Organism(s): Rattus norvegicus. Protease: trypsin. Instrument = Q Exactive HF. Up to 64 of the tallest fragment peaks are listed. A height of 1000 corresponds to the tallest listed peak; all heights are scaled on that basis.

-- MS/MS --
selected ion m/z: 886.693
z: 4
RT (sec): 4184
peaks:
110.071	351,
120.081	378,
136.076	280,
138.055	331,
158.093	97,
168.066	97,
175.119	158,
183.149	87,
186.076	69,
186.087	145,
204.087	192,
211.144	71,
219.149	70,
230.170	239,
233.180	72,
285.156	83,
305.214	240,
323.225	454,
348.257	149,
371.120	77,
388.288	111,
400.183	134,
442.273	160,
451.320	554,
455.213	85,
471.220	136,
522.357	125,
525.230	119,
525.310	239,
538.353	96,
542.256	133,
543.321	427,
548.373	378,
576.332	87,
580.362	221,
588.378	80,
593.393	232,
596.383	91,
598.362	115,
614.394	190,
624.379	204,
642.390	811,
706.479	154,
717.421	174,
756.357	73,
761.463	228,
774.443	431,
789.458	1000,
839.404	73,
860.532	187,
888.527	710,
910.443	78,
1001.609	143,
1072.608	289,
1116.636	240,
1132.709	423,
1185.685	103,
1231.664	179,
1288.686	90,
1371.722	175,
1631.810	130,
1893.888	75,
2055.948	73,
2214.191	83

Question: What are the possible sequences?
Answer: (+304.21)-HTVFVLDDGTVYTC(+57.02)GC(+57.02)NDLGQLGHEK(+304.21)
Certainty: 99%

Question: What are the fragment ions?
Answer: H immonium = 110.071; F immonium = 120.081; Y immonium = 136.076; GQ-28 internal = 158.093; GQ internal = 186.087; tag ion = 305.214; NDLG internal = 400.183; b1 = 442.273; y1 = 451.320; b2-18 = 525.310; b2 = 543.321; y2 = 580.362; a3 = 614.394; b3-18 = 624.379; b3 = 642.390; y3 = 717.421; a4 = 761.463; y4 = 774.443; b4 = 789.458; a5 = 860.532; b5 = 888.527; b6 = 1001.609; y7 = 1072.608; b7 = 1116.636; y8 = 1185.685; b8 = 1231.664; b9 = 1288.686; b10-18 = 1371.722; y12 = 1631.810; y15 = 2055.948